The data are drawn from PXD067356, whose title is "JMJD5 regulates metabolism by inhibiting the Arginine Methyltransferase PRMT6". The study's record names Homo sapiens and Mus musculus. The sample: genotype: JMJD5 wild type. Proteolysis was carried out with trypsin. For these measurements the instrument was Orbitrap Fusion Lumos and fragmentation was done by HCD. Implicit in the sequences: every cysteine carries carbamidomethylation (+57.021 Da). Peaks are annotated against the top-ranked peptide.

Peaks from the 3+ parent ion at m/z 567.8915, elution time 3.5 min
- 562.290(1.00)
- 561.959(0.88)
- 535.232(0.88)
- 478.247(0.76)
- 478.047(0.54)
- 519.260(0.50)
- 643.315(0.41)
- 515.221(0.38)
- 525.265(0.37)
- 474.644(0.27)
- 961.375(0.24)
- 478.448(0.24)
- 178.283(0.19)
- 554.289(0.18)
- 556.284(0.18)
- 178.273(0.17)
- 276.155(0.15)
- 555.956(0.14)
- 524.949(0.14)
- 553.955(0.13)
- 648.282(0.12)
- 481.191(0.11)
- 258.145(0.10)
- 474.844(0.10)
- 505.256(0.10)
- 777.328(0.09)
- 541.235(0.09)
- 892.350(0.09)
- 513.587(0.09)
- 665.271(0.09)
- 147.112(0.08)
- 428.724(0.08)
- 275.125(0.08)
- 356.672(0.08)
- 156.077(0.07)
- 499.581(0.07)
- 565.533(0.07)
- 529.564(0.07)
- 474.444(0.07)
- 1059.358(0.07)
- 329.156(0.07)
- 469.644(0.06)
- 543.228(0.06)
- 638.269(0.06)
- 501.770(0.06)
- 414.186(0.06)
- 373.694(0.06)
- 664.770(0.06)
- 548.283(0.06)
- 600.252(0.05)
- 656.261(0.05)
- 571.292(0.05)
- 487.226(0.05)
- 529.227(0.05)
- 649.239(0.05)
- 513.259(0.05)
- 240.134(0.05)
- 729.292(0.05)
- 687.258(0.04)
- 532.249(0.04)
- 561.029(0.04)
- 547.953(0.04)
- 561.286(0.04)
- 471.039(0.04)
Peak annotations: y(1) = 147.11 | y(2) = 276.16 | y(5) = 648.28 | y(6) = 777.33 | y(7) = 892.35 | y(8) = 1059.36 | y(11)^2 = 687.26 | b(3) = 329.16 | b(5) = 515.22 | b(6) = 643.32 | b(11)^2 = 649.24 | y(2)-H2O = 258.15 | y(8)-H3PO4 = 961.38 | y(8)-H3PO4^2 = 481.19 | y(11)-H3PO4^2 = 638.27 | b(3)-H2O^2 = 156.08 | b(7)-H3PO4^2 = 356.67 | b(8)-H3PO4^2 = 414.19 | b(10)-H3PO4^2 = 543.23 | b(11)-H3PO4^2 = 600.25 | b(12)-H3PO4^2 = 664.77 | b(13)-H3PO4^2 = 729.29 | a(5) = 487.23 | precursor-H3PO4^3 = 535.23 | b(12)-H3PO4^2 isotope = 665.27
Candidate: RGDGEKS(+79.97)DEENEEK
Match probability: 0.99
Elemental formula: C62H101N20O34P
Monoisotopic mass: 1700.6527 Da
Error: +0.0 ppm
Matched intensity: 33%
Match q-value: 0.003
Protein match: DNA-directed RNA polymerase III subunit RPC7 (POLR3G, O15318)
Protein positions: 151-164
Species: Homo sapiens
Precursor neutral mass: 1700.653 Da
Order taken from the database: R1-D3, G4-E5, E10-N11